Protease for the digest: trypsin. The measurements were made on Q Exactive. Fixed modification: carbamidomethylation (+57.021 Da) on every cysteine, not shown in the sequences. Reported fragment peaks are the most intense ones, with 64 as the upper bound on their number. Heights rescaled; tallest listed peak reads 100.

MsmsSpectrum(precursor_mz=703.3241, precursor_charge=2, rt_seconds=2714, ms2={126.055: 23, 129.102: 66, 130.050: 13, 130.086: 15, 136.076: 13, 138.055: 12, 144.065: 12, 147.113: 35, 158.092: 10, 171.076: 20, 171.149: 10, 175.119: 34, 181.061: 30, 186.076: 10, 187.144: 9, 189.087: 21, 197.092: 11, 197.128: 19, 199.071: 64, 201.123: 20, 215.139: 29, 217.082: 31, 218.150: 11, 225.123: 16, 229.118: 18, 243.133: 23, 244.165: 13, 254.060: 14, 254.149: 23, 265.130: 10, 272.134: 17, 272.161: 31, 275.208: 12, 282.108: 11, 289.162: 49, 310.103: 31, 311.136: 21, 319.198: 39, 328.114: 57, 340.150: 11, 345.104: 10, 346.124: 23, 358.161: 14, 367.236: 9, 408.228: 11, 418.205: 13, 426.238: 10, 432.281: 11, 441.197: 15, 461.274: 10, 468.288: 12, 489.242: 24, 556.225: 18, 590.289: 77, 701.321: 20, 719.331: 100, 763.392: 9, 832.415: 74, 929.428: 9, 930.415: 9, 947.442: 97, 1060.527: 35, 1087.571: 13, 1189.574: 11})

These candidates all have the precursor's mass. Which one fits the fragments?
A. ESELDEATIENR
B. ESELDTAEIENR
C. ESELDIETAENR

C
Number of matched b and y ions: 9 for A, 9 for B and 12 for C.

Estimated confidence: 99%
Ion assignments: 175.12 [y1], 289.16 [y2], 418.21 [y3], 489.24 [y4], 590.29 [y5], 719.33 [y6], 832.42 [y7], 947.44 [y8], 1060.53 [y9], 1189.57 [y10], 217.08 [b2], 346.12 [b3], 158.09 [y1-NH3], 272.13 [y2-NH3], 701.32 [y6-H2O], 929.43 [y8-H2O], 930.42 [y8-NH3], 199.07 [b2-H2O], 328.11 [b3-H2O], 441.20 [b4-H2O], 556.23 [b5-H2O], 189.09 [a2], 201.12 [LD-CO internal], 215.14 [EL-CO internal], 225.12 [EL-H2O internal], 229.12 [LD internal], 243.13 [EL internal], 340.15 [ELD-H2O internal], 358.16 [ELD internal]